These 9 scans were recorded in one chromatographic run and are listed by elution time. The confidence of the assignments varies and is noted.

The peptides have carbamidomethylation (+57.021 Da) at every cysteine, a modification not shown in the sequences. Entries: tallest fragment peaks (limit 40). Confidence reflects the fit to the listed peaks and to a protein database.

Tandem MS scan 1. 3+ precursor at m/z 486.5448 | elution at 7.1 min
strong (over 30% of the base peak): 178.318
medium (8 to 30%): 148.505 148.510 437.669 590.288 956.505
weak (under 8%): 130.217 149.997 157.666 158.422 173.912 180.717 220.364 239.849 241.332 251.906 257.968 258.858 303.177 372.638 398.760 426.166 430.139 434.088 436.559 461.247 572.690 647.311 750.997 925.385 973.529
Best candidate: ERTGEGMM[Oxidation]DCKK 55%; or ERTGEGM[Oxidation]MDCKK 35%
Peak labels, taking the likeliest candidate:
- c5, 590.288
- c4, 461.247
- c2, 303.177
- c6, 647.311
- c8, 925.385

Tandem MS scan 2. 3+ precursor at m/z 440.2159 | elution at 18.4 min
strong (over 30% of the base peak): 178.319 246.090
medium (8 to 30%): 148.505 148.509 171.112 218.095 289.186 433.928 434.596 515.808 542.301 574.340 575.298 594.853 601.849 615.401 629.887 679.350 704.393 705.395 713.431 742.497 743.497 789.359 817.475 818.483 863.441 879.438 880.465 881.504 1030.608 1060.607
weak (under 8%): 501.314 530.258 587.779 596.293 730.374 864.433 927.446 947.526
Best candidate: AGANVTQMHYAR 90%
Backbone bonds with an ion: 4 of 11 | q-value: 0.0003
Peak labels:
- z6, 789.359
- z4, 530.258
- z10^2+, 587.779
- c9, 927.446

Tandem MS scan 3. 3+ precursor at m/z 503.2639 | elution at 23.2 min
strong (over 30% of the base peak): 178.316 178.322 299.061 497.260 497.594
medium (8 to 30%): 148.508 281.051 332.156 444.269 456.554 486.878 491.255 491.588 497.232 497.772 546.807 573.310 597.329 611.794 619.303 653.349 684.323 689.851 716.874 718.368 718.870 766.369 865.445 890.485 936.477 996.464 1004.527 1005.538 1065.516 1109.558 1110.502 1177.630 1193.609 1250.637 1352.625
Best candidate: EGQTVSFVAEKGQK 99%
Backbone bonds with an ion: 11 of 13 | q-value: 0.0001
Peak labels:
- precursor-H2O^3+ isotope, 497.594
- precursor-H2O^3+, 497.260
- c10, 1065.516
- z8, 890.485
- c7, 766.369
- c13^2+, 689.851
- c6, 619.303
- z11, 1177.630
- z4, 444.269
- c3, 332.156
- y11^2+, 597.329
- z12^2+, 653.349
- b5-H2O, 497.232
- c12, 1250.637
- z5, 573.310
- c9, 936.477
- c8, 865.445
- c11, 1193.609
- y10^2+, 546.807

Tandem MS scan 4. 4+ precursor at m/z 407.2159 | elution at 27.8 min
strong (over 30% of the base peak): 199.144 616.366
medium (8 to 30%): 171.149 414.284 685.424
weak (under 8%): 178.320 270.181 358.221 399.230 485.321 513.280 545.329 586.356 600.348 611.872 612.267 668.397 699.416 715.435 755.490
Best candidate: KHPQQEFLQVDTR 60%
Peak labels:
- c8^2+, 513.280
Looks chimeric with: VVADAIVK, charge 2, m/z 407.76; its peaks: b2 199.144, b3 270.181, y5 545.329, y6 616.366, b7 668.397, y7 715.435

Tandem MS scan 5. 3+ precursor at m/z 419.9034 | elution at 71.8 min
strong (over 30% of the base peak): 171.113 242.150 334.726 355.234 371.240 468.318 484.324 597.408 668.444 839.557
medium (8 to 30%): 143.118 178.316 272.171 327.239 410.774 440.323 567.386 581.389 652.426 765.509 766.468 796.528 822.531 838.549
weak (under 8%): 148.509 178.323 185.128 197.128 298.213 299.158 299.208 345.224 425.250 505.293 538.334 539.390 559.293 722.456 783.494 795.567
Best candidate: TFDHLTVVGLR 75%
Peak labels:
- z7^2+, 371.240
- y9^2+, 505.293
- y3, 345.224
Looks chimeric with: GLALLVPR, charge 2, m/z 419.78; its peaks: b2 171.113, b3 242.150, y2 272.171, b4 355.234, b5 468.318, y4 484.324, b6 567.386, y5 597.408, y6 668.444

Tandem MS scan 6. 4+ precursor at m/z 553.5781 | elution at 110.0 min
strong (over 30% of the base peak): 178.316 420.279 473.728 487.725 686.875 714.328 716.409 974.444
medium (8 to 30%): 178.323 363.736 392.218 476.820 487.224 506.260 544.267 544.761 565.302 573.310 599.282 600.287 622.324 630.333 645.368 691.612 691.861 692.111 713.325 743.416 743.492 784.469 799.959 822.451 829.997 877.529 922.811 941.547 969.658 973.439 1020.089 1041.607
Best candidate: RFPVIILINGIEGAGKGETVK 90%
Backbone bonds with an ion: 9 of 20 | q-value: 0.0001
Peak labels:
- y14^2+, 686.875
- b7^2+, 420.279
- c18^2+, 941.547
- c6, 743.492
- y13^2+, 630.333
- z13^2+, 622.324
- y12^2+, 573.310
- z20^2+, 1020.089
- y15^2+, 743.416
- c15^2+, 784.469
- c20^2+, 1041.607
- b8^2+, 476.820
- z12^2+, 565.302
- z6, 645.368
- c8, 969.658
- y16^2+, 799.959
- b6^2+, 363.736

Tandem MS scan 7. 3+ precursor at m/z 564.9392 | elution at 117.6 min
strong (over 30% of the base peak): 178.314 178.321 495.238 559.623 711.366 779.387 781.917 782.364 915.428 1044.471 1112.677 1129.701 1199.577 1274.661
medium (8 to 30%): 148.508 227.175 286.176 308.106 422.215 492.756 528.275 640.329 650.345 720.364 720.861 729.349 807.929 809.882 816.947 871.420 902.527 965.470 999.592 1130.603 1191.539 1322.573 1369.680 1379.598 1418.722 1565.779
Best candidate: FCLGHPWEFMGIAK 99%
Backbone bonds with an ion: 9 of 13 | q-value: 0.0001
Peak labels:
- z7, 779.387
- c7, 915.428
- z10, 1199.577
- c4, 495.238
- c8, 1044.471
- c13^2+, 782.364
- z6, 650.345
- z12, 1369.680
- c11, 1379.598
- c6, 729.349
- b2, 308.106
- z8, 965.470
- c10, 1322.573
- c9, 1191.539

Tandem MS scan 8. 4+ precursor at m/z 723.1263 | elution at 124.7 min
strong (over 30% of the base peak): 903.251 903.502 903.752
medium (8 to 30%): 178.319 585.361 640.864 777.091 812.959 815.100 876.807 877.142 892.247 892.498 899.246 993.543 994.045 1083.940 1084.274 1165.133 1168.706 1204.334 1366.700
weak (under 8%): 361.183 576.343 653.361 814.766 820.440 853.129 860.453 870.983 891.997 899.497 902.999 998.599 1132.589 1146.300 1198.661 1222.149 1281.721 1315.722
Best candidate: NNPEVHLIVLLIDERPEEVTEM[Oxidation]QR 45%
Peak labels:
- c23^2+, 1366.700

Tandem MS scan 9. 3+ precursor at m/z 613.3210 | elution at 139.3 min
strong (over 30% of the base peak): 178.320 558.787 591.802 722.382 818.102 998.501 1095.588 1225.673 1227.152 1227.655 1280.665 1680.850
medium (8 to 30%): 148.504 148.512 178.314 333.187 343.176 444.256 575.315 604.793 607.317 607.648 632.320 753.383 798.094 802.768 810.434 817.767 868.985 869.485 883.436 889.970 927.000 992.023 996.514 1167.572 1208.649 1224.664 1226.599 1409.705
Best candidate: AQQVDFTVNIFEIGTR 90%
Backbone bonds with an ion: 6 of 15 | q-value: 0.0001
Peak labels:
- y6, 722.382
- c15, 1680.850
- c11, 1280.665
- precursor-NH3^3+, 607.648
- c12, 1409.705
- y5, 575.315
- c4, 444.256
- precursor-H2O^3+, 607.317
- y3, 333.187

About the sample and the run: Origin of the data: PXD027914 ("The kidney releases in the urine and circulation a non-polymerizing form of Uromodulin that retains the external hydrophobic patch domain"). Conditions of this sample: organism: Homo sapiens; method: Orbitrap Fusion Lumos, trypsin digest, EThcD. Peptides were produced with trypsin as the protease. These are EThcD spectra.